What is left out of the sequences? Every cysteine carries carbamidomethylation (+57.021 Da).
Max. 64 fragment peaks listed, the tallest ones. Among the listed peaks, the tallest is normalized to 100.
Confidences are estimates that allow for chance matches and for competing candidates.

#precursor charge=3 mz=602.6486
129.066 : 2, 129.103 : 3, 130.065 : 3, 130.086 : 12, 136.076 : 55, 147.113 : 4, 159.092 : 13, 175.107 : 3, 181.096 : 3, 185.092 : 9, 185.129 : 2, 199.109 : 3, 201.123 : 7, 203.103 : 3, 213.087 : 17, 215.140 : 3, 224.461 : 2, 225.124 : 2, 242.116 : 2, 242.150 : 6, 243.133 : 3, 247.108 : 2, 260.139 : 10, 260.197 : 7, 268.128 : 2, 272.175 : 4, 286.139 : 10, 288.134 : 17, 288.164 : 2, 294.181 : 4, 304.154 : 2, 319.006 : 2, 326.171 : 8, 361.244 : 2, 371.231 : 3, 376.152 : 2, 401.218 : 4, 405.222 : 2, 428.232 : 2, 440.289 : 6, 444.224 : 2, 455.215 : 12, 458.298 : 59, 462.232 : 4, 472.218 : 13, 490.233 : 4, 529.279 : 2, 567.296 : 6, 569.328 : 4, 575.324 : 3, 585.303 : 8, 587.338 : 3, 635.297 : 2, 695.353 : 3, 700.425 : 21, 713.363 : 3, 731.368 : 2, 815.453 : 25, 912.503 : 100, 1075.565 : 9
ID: TTTWIQYPDIEPTLK
Probability: 99%
Modified residues: none | Calculated monoisotopic mass: 1804.9247 Da | Backbone bonds with an ion: 12 of 14 | Organism: Verticillium dahliae | Stretches of unproven order: I5-Q6
Identified fragments:
y1-18	129.103
y1-17	130.086
imm(Y)	136.076
y1	147.113
imm(W)	159.092
a2	175.107
internal PT-18	181.096
b2-18	185.092
internal PT	199.109
b2	203.103
internal PD	213.087
internal TL	215.140
internal IE-18	225.124
internal IQ	242.150
internal IE	243.133
internal TW-28	260.139
y2	260.197
b3-18	286.139
internal TW	288.134
b3	304.154
internal PDI	326.171
y3	361.244
internal YPD	376.152
internal TWI	401.218
internal WIQ	428.232
y4-18	440.289
internal PDIE	455.215
y4	458.298
a4	462.232
b4-18	472.218
b4	490.233
y9-18^2	529.279
y5-18	569.328
b5-18	585.303
y5	587.338
y6	700.425
b6-18	713.363
b6	731.368
y7	815.453
y8	912.503
y9	1075.565

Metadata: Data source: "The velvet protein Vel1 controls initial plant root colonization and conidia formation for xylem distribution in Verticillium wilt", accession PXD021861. Organism(s): Verticillium dahliae JR2. Experimental condition: strain: JR2; material: mycelium; medium: potato dextrose medium; time: 72 h growth; extract: GFP-Trap affinity pull-down. The digest was prepared with trypsin. MS/MS acquired on Q Exactive HF. Peaks come from MaxQuant's processed lists, in which most multiply charged fragments are given as 1+.